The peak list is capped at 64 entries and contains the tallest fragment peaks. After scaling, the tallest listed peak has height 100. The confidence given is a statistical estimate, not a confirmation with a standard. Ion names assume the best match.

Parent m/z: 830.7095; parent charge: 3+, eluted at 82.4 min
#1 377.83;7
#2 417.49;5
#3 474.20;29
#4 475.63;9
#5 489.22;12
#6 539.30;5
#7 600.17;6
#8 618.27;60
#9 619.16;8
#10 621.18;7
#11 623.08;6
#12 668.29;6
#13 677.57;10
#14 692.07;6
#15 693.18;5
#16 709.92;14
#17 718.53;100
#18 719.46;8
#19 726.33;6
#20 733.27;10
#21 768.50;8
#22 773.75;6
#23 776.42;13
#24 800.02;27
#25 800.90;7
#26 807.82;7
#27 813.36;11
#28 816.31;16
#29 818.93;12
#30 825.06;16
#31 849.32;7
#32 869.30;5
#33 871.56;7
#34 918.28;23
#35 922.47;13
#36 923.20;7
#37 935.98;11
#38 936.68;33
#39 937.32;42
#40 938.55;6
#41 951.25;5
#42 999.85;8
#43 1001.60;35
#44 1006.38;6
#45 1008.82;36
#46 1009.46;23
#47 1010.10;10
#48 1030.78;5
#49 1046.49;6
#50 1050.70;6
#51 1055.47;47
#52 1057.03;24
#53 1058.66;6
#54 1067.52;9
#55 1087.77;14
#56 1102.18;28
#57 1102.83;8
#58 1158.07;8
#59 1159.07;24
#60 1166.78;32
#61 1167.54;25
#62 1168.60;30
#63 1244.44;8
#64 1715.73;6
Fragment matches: 489.22 = y4, 618.27 = y5 +E, 1046.49 = y8 +C(+57.02)MD(+21.98), 718.53 = y11 2+ +YIL, 849.32 = y13 2+ +FD, 1008.82 = y16 2+ +FAT, 474.20 = b2 +(+229.16)-ED, 621.18 = b3 +F, 1055.47 = b7, 937.32 = b13 2+, 1001.60 = b14 2+ +E, 1102.18 = b16 2+ +SN, 600.17 = y5-H2O, 869.30 = y7-NH3, 999.85 = y16-H2O 2+, 922.47 = b6-H2O, 825.06 = parent-H2O 3+, 619.16 = y5 iso1
Potential peptides: {"(+229.16)-EDFATFDYILC(+57.02)MDESNLR and a sodium ion in place of a proton (+21.982 Da), position not fixed by the fragments": "90%"}
Measured neutral mass: 2489.107 Da

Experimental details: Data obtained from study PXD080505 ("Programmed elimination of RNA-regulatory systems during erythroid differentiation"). The study's record names Homo sapiens and Mus musculus. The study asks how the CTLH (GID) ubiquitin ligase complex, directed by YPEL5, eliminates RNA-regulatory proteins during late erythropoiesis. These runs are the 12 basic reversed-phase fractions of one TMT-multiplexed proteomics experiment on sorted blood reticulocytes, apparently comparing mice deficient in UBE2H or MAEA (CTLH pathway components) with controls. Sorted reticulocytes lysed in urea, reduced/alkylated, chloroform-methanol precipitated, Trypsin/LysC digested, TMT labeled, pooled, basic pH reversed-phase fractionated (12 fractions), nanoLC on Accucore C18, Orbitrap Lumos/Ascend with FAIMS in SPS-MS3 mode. Experimental condition: material: sorted blood reticulocytes; method: TMT multiplexed, SPS-MS3 with FAIMS; fraction: BPRP fraction 01. Proteins were cut into peptides with trypsin. Which fragmentation method? CID. Fragment tolerance: 0.5 m/z.